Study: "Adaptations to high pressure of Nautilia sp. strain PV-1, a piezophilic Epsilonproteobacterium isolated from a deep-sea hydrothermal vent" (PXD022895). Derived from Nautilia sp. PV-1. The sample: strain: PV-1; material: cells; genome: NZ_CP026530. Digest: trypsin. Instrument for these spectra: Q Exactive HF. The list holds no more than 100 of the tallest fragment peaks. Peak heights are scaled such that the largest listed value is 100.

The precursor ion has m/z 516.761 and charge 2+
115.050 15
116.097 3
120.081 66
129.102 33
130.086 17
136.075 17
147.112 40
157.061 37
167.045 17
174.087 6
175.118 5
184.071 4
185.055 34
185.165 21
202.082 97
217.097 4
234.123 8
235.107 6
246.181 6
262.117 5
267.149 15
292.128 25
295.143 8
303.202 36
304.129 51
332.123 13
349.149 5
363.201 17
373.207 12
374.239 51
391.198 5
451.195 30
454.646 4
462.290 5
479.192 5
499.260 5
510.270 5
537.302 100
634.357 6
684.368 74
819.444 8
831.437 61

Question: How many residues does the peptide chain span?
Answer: Length: 9 residues.

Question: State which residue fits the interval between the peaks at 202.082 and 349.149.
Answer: It works out to 147.067, which fits phenylalanine (F) (residue mass 147.068).

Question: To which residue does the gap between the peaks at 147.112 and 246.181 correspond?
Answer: The gap amounts to 99.069; the matching residue is valine (V) at residue mass 99.068.

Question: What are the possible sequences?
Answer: SNFFYAGVK (99%)

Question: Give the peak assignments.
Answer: 120.081 imm. F, 129.102 y1-H2O, 130.086 y1-NH3, 136.075 imm. Y, 147.112 y1, 174.087 a2, 184.071 b2-H2O, 185.055 b2-NH3, 202.082 b2, 234.123 int. NF-CO, 235.107 int. YA, 246.181 y2, 262.117 int. NF, 267.149 int. FF-CO, 292.128 int. YAG, 295.143 int. FF, 303.202 y3, 332.123 b3-NH3, 349.149 b3, 374.239 y4, 391.198 int. YAGV, 479.192 b4-NH3, 537.302 y5, 684.368 y6, 831.437 y7

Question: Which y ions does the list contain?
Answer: y1, y2, y3, y4, y5, y6 and y7.

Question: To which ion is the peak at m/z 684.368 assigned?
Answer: The m/z 684.368 peak is y6, meaning the last 6 residues (FYAGVK), charge 1+.

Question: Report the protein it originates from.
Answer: Outer membrane protein beta-barrel domain-containing protein (NAMH_0105, B9L7D4, Nautilia profundicola), residues 56 to 64.

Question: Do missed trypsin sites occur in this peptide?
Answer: The peptide contains none.